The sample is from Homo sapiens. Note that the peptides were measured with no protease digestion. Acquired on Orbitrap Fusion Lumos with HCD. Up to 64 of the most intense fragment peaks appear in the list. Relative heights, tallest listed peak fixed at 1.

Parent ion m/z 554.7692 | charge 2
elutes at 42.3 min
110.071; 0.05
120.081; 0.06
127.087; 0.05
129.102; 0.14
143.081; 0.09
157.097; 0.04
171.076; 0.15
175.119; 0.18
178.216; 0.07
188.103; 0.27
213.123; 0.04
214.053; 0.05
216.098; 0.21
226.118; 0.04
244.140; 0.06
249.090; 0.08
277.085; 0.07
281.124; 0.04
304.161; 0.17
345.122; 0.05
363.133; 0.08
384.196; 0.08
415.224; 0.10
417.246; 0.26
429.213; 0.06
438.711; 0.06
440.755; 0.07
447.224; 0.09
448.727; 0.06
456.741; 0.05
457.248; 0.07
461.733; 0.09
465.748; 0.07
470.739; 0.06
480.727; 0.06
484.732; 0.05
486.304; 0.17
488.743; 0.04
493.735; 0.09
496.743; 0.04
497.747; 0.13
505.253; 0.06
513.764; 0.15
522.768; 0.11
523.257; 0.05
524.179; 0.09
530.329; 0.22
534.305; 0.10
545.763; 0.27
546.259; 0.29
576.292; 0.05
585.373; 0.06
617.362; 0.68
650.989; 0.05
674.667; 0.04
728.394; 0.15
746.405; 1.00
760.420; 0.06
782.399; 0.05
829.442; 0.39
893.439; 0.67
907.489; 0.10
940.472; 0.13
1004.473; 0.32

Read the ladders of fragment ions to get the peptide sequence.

Since the precursor at m/z 554.7692 has charge 2+, its neutral mass is 1107.524 Da.

y ions, from the C-terminus, starting at water plus a proton (19.018):
y1 175.119: +156.101 = R
y2 304.161: +129.042 = E
y3 417.246: +113.085 = L/I
y4 530.329: +113.083 = L/I
y5 617.362: +87.033 = S
y6 746.405: +129.043 = E
y7 893.439: +147.034 = M(+15.99)
Intact peptide (MH+) less the final y ion: 215.09 = a gap consistent with N + T, or Q + S

b series, reading in from the N-terminus, initial value a proton (1.007):
b2 216.098: +215.091 = a gap consistent with N + T, or Q + S
b3 363.133: +147.035 = M(+15.99)

Sequence with mass gaps: <215.091>M[Oxidation]ESLLER. Any L could be I.

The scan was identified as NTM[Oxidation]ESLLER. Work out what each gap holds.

NT accounts for the 215.091 gap (calc. 215.091).
Total: 1107.523 Da calculated, 1107.524 Da from the precursor.

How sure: 99%
What each peak is: y1 175.119, a2 188.103, b2 216.098, int(TM[Oxidation]) 249.090, int(M[Oxidation]E) 277.085, y2 304.161, b3-H2O 345.122, b3 363.133, y7-CH4SO(2+) 415.224, y3 417.246, y7-NH3(2+) 438.711, y7(2+) 447.224, y8-CH4SO(2+) 465.748, y8-H2O(2+) 488.743, y8(2+) 497.747, p-CH4SO(2+) 522.768, y4 530.329, p-H2O(2+) 545.763, p-NH3(2+) 546.259, y5 617.362, y6-H2O 728.394, y6 746.405, y7-CH4SO 829.442, y7 893.439